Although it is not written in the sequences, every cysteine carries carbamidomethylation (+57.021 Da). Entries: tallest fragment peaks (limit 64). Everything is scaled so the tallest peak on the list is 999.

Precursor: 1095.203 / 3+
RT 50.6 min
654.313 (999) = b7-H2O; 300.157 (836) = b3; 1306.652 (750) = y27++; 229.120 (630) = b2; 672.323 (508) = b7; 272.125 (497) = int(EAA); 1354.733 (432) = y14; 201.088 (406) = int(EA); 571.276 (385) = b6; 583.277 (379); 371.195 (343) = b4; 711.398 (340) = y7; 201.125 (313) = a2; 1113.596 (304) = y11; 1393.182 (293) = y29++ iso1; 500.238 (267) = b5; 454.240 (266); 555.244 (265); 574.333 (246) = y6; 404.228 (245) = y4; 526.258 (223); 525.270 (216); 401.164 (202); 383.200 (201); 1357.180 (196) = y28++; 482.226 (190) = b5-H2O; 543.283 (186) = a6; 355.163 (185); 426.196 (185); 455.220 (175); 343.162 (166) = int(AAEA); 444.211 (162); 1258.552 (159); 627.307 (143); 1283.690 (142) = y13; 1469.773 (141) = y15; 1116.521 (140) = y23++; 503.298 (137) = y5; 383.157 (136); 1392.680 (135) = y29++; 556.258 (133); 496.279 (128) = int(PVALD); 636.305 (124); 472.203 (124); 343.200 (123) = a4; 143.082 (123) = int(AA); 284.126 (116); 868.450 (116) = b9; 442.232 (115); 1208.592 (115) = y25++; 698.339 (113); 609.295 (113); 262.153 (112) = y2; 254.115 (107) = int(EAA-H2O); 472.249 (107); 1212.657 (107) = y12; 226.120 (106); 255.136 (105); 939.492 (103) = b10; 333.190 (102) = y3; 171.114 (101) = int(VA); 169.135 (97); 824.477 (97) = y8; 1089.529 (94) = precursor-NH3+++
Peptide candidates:
  VEAAEATPVALDSDTSGAEN[Deamidated]AAVSAMLHAVAASR 0.99
PTMs: deamidation on N20
Elemental formula: C136H223N39O53S
Monoisotopic mass: 3282.5674 Da
Intensity explained: 72%
Bond coverage: 21 of 33
Taxon: Homo sapiens
Measured neutral mass: 3282.587 Da
Order taken from the database: V1-E2, P8-V9, D12-E19, S24-M26, S33-R34

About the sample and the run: Sampled organism(s): Homo sapiens. Digestion enzyme: trypsin. The fragmentation method was HCD.